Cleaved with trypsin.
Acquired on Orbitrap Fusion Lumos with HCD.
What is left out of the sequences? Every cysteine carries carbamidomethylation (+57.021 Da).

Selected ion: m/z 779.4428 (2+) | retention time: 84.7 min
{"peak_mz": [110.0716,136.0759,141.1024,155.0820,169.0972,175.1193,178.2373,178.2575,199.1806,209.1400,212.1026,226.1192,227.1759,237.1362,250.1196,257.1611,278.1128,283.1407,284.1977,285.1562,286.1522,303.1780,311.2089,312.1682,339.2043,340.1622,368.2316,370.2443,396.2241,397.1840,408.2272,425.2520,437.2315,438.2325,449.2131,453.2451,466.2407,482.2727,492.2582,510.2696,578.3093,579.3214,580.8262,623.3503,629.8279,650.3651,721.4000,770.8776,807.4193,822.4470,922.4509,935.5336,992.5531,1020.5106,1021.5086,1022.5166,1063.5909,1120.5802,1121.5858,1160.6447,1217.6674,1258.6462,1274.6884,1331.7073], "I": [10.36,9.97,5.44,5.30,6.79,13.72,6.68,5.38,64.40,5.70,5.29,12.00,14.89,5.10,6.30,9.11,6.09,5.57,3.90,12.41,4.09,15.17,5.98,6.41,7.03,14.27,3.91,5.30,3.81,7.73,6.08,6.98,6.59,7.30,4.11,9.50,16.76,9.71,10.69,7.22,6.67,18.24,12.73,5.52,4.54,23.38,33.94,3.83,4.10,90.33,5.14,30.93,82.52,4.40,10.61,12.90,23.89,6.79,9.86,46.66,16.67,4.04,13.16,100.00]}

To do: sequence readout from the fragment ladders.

The neutral mass is 1556.871 Da for the 2+ precursor at m/z 779.4428.

Reading from the C-terminal end, the y series starts at water plus a proton (19.018):
y1 175.1193: +156.1015 = R
y(n) 303.1780: +128.0587 = a gap that fits Q, or A + G (order open)
y(n) 466.2407: +163.0627 = Y
y(n) 579.3214: +113.0807 = L/I
y(n) 650.3651: +71.0437 = A
y(n) 721.4000: +71.0349 = A
y(n) 822.4470: +101.0470 = T
y(n) 935.5336: +113.0866 = L/I
y(n) 992.5531: +57.0195 = G
y(n) 1063.5909: +71.0378 = A
y(n) 1160.6447: +97.0538 = P
y(n) 1217.6674: +57.0227 = G
y(n) 1274.6884: +57.0210 = G
y(n) 1331.7073: +57.0189 = G
Between the last y ion and the whole peptide (MH+): 226.17 = maybe L/I + L/I

The b ladder begins at 1.007 (a proton) and is read from the N-terminus:
b2 227.1759: +226.1686 = maybe L/I + L/I
b3 284.1977: +57.0218 = G
b(n) 623.3503: +339.1526 = an open gap

That gives [226.1686 Da]GGGPAGLTAALY[128.0587 Da]R; these steps do not settle the rest. L stands for leucine or isoleucine, which have the same mass.

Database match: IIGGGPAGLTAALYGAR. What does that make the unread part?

II accounts for the 226.1686 gap (calc. 226.168).
GA accounts for the 128.0587 gap (calc. 128.059).
Total: 1556.867 Da calculated, 1556.871 Da from the precursor.

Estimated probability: 0.99
Fragment matches: 136.0759 -> Imm-Y, 141.1024 -> internal-PA-CO, 155.0820 -> internal-GP, 169.0972 -> internal-PA, 175.1193 -> y1, 199.1806 -> a2, 212.1026 -> internal-GGP, 226.1192 -> internal-GPA, 227.1759 -> b2, 283.1407 -> internal-GGPA, 284.1977 -> b3, 285.1562 -> internal-IGGG, 286.1522 -> y3-NH3, 303.1780 -> y3, 339.2043 -> internal-PAGL, 449.2131 -> y4-NH3, 466.2407 -> y4, 579.3214 -> y5, 580.8262 -> y12++, 623.3503 -> b8, 650.3651 -> y6, 721.4000 -> y7, 822.4470 -> y8, 935.5336 -> y9, 992.5531 -> y10, 1063.5909 -> y11, 1160.6447 -> y12, 1217.6674 -> y13, 1274.6884 -> y14, 1331.7073 -> y15